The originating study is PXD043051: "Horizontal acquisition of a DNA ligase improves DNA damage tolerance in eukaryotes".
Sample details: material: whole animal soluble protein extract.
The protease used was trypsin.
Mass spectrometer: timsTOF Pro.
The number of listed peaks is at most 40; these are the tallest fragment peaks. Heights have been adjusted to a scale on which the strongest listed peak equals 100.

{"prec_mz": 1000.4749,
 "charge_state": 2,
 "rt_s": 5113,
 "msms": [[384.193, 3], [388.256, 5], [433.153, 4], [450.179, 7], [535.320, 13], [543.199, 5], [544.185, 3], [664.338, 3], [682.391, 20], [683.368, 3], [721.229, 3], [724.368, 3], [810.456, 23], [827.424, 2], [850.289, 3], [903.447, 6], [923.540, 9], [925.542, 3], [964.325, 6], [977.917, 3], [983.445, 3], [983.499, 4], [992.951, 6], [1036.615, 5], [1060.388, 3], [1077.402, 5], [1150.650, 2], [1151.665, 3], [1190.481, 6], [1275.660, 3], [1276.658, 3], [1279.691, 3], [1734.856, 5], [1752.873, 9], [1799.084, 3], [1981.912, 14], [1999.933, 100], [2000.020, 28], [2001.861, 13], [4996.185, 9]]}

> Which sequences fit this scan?
C(cam)SQGQC(cam)ENLIQFFLQK
How sure: 0.99

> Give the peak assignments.
m/z 1999.933: parent+
m/z 810.456: y6+
m/z 682.391: y5+
m/z 535.320: y4+
m/z 923.540: y7+
m/z 1752.873: y14+
m/z 964.325: b8+
m/z 1190.481: b10+
m/z 1734.856: y14-H2O+
m/z 1077.402: b9+
m/z 1036.615: y8+
m/z 388.256: y3+
m/z 543.199: b5-H2O+
m/z 433.153: b4+
m/z 850.289: b7+
m/z 1060.388: b9-NH3+
m/z 544.185: b5-NH3+
m/z 1279.691: y10+
m/z 721.229: b6+
m/z 1150.650: y9+

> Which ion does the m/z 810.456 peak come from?
m/z 810.456 is y6+: the last 6 residues (QFFLQK), charge 1+.

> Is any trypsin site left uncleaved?
No, none.